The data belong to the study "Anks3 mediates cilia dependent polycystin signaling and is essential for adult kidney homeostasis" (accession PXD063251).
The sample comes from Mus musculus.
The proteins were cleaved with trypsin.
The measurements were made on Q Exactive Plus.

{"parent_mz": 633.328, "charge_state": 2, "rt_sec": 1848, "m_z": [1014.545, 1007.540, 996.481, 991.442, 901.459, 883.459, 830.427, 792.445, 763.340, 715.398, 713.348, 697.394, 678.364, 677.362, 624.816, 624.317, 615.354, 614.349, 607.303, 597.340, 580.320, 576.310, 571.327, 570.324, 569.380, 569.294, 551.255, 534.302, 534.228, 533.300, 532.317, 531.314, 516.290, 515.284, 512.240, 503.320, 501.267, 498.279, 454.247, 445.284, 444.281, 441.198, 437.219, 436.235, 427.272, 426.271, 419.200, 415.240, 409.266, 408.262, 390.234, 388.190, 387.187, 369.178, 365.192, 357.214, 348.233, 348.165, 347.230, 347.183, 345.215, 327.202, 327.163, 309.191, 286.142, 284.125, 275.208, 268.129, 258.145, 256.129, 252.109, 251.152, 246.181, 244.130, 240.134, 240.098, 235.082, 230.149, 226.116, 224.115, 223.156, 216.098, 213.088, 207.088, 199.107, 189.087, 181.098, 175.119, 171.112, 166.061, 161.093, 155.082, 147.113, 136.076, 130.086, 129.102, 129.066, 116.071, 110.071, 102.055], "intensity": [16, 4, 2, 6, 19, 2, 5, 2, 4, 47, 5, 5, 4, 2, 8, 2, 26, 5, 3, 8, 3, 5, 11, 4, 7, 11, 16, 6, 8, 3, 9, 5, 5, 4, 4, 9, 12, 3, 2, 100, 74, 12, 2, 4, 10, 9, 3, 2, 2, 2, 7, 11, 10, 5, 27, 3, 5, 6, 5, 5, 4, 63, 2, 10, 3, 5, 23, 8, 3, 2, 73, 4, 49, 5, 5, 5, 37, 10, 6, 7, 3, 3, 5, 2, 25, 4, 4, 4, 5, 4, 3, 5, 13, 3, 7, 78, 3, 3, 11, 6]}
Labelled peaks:
- H immonium, 110.071
- y1-18, 129.102
- y1-17, 130.086
- y1, 147.113
- a2, 224.115
- b2-17, 235.082
- b2, 252.109
- y2, 275.208
- internal ADP, 284.125
- b3-18, 347.183
- b3-17, 348.165
- internal IDK, 357.214
- b3, 365.192
- y3, 390.234
- b4-17, 419.200
- b4, 436.235
- internal DPDI, 441.198
- y4, 503.320
- b5-17, 534.228
- b5, 551.255
- internal PDIDK, 569.294
- y10^2+, 576.310
- parent-18^2+, 624.317
- parent-17^2+, 624.816
- y6-18, 697.394
- y6, 715.398
- b7, 763.340
- y7, 830.427
- y8-18, 883.459
- y8, 901.459
- b9, 991.442
- y9, 1014.545
Best match: NHIADPDIDKK
Probability correct: 0.99
PTMs: none
Chemical formula: C54H88N16O19
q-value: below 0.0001